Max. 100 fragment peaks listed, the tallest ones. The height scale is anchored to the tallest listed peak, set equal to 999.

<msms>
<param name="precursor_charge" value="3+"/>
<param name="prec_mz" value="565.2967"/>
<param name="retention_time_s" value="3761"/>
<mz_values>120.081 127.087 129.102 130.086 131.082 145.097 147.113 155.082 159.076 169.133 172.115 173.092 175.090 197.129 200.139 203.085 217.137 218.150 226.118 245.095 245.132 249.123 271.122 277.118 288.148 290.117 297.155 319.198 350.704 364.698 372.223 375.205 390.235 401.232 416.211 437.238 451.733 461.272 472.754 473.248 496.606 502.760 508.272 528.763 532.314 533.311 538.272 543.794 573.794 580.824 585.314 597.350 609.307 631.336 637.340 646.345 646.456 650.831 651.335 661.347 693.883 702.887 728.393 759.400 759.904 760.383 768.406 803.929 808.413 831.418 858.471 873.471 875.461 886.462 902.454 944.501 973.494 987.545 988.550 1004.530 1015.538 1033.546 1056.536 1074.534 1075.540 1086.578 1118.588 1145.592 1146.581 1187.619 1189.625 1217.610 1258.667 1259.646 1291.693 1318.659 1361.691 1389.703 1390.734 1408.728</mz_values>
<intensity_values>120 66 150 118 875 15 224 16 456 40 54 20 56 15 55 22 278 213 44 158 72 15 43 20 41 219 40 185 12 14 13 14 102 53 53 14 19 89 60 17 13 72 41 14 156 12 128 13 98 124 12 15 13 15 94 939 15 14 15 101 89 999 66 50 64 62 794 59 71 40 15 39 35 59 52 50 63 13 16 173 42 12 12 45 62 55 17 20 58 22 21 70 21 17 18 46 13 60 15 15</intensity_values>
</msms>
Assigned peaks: 120.081 (immonium F); 129.102 (y(1)-H2O); 130.086 (y(1)-NH3); 131.082 (a(2)); 145.097 (int(AT-CO)); 147.113 (y(1)); 155.082 (int(AT-H2O)); 159.076 (b(2)); 169.133 (int(PV-CO)); 173.092 (int(AT)); 175.090 (int(AM-CO)); 197.129 (int(PV)); 200.139 (y(2)-H2O); 203.085 (int(AM)); 217.137 (int(MI-CO)); 218.150 (y(2)); 245.132 (int(MI)); 249.123 (int(FE-CO)); 277.118 (int(FE)); 288.148 (int(MR)); 290.117 (b(3)); 319.198 (y(3)); 372.223 (y(4)-H2O); 390.235 (y(4)); 401.232 (int(IMR)); 461.272 (y(5)); 532.314 (y(6)); 580.824 (y(11) 2+); 637.340 (y(12)-H2O 2+); 646.345 (y(12) 2+); 661.347 (y(7)); 693.883 (y(13)-H2O 2+); 702.887 (y(13) 2+); 759.400 (y(14)-H2O 2+); 759.904 (y(14)-H2O 2+ iso1); 768.406 (y(14) 2+); 803.929 (y(15) 2+); 808.413 (y(8)); 858.471 (a(8)); 886.462 (b(8)); 1291.693 (y(12))
Hits:
#1 SAMIMRPVFEAAATAK [firm, 99%]
Mods: none | Formula: C74H124N20O21S2 | Error: -0.5 ppm | Explained intensity: 75% | Backbone bonds with an ion: 13 of 15 | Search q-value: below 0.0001 | Taxon: Paracoccus denitrificans | Order not shown by the fragments: R6-V8

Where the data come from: The sample analysed here came from Paracoccus denitrificans SD1. Sample conditions: material: cells. Protease: trypsin. Mass spectrometer: Orbitrap Exploris 480. Fragmentation method: HCD.